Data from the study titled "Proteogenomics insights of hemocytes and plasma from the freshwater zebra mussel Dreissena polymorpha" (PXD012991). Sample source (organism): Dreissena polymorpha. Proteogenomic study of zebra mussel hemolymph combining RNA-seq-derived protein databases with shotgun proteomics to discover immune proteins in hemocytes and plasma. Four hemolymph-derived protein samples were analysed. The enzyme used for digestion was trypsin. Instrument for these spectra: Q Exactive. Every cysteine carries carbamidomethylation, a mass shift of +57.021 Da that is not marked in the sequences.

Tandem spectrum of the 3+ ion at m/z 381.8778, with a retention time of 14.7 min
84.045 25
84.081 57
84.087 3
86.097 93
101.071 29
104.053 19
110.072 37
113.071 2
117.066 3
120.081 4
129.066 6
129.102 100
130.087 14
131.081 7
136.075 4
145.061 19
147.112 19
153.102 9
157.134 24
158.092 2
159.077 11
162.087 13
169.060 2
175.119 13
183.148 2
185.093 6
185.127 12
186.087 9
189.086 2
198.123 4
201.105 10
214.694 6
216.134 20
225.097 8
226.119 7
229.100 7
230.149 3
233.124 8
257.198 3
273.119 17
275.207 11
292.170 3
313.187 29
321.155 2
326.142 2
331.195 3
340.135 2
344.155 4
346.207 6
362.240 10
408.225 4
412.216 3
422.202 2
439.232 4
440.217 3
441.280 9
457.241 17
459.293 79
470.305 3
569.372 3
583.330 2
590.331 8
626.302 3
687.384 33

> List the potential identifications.
LASGQPMPSKK
Assignment confidence: 0.99

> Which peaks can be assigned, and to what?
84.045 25 Q-NH3 immonium
84.081 57 K-NH3 immonium
84.087 3 none
86.097 93 L/I immonium
101.071 29 Q immonium
104.053 19 M immonium
110.072 37 none
113.071 2 none
117.066 3 SG-CO internal
120.081 4 none
129.066 6 none
129.102 100 y1-H2O
130.087 14 y1-NH3
131.081 7 AS-CO internal
136.075 4 none
145.061 19 SG internal
147.112 19 y1
153.102 9 none
157.134 24 a2
158.092 2 GQ-CO internal
159.077 11 AS internal
162.087 13 none
169.060 2 none
175.119 13 none
183.148 2 none
185.093 6 PS internal
185.127 12 b2
186.087 9 GQ internal
189.086 2 none
198.123 4 QP-CO internal
201.105 10 PM-CO internal
214.694 6 none
216.134 20 SK internal
225.097 8 none
226.119 7 QP internal
229.100 7 PM internal
230.149 3 y4++
233.124 8 none
257.198 3 y2-H2O
273.119 17 SGQ internal
275.207 11 y2
292.170 3 none
313.187 29 PSK internal
321.155 2 none
326.142 2 none
331.195 3 none
340.135 2 none
344.155 4 ASGQ internal
346.207 6 none
362.240 10 y3
408.225 4 y7++
412.216 3 none
422.202 2 none
439.232 4 b5-H2O
440.217 3 b5-NH3
441.280 9 y4-H2O
457.241 17 b5
459.293 79 y4
470.305 3 none
569.372 3 none
583.330 2 none
590.331 8 y5
626.302 3 none
687.384 33 y6

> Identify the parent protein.
Septin (DPMN_013762, A0A9D4N610), residues 359 to 369.

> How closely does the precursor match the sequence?
Computed m/z 381.8779, giving -0.2 ppm error.

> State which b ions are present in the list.
b2 and b5.

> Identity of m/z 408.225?
m/z 408.225, ion y7++, the last 7 residues (QPMPSKK), charge 2+.